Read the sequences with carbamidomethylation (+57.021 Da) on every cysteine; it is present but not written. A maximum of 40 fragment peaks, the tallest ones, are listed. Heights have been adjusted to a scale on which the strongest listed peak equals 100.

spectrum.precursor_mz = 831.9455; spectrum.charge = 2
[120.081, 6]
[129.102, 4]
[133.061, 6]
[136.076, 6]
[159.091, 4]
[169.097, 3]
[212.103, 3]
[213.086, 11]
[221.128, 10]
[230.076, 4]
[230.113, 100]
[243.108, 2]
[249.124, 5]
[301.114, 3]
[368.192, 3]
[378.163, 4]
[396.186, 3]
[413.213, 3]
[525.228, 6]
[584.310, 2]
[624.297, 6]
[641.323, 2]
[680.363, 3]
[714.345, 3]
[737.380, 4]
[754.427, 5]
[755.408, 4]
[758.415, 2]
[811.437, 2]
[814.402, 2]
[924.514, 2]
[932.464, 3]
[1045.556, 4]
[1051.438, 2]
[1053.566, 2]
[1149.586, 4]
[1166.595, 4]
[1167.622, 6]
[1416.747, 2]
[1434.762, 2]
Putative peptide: QGGGIEVIGIQNPAVPN, almost certain, 99%
Modifications: none
Molecular formula: C72H119N21O24
Calculated monoisotopic mass: 1661.8737 Da
Explained intensity: 64%
From protein: D-arabinono-1,4-lactone oxidase (SMACR_02909, A0A8S8ZZR2)
Protein positions: 540-556
Taxon: Sordaria macrospora
Precursor neutral mass: 1661.876 Da
Order taken from the database: Q1-G3, G4-I5, E6-V7, I8-G9, Q11-V15
Fragment ions: y1 133.06, internal PA 169.10, y2-H2O 212.10, y2-NH3 213.09, y2 230.11, b3 243.11, b5-NH3 396.19, b5 413.21, b6-NH3 525.23, b7-NH3 624.30, b7 641.32, b8-NH3 737.38, b9 811.44, b10 924.51, b12-NH3 1149.59, b15-NH3 1416.75

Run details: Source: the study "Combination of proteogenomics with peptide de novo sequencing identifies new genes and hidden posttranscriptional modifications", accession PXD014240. The sample originates from Sordaria macrospora. Recorded for this sample: strain: R19027 (wild type); genotype: wild type; genome: PRJNA391581; material: mycelium; time: 7 days; medium: BMM liquid medium; method: trypsin digestion, pH 8. The peptides come from proteins digested with trypsin.